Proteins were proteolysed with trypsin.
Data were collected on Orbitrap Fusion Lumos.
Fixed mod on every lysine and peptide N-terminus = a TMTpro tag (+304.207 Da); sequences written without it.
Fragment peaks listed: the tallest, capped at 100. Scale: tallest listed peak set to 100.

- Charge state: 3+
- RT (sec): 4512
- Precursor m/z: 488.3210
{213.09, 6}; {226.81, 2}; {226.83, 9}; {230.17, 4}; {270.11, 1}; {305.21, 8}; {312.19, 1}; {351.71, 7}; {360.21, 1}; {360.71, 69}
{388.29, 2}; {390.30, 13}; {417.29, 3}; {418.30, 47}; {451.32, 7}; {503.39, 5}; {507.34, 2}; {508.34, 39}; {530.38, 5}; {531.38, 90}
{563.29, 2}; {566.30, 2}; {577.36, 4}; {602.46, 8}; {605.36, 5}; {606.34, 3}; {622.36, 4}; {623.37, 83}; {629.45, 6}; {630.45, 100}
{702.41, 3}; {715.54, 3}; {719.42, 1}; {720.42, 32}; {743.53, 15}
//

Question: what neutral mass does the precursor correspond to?
It comes to 1461.941 Da, via (m/z − 1.00728) × 3.

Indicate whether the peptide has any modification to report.
Yes, modified as follows: deamidation on N6.

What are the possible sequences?
IIVIPN[+0.9840]GK
ID confidence: 99%
Lower-ranked matches: none in contention

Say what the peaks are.
* 451.32 = y1+
* 508.34 = y2+
* 623.37 = y3+
* 312.19 = y3++
* 720.42 = y4+
* 360.71 = y4++
* 418.30 = b1+
* 531.38 = b2+
* 630.45 = b3+
* 743.53 = b4+
* 605.36 = y3-H2O+
* 606.34 = y3-NH3+
* 702.41 = y4-H2O+
* 390.30 = a1+
* 503.39 = a2+
* 602.46 = a3+
* 715.54 = a4+
* 213.09 = internal-PN[+0.9840]
* 270.11 = internal-PN[+0.9840]G
* 305.21 = tag ion

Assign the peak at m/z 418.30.
What appears at m/z 418.30 is b1+, namely the first residue (I), charge 1+.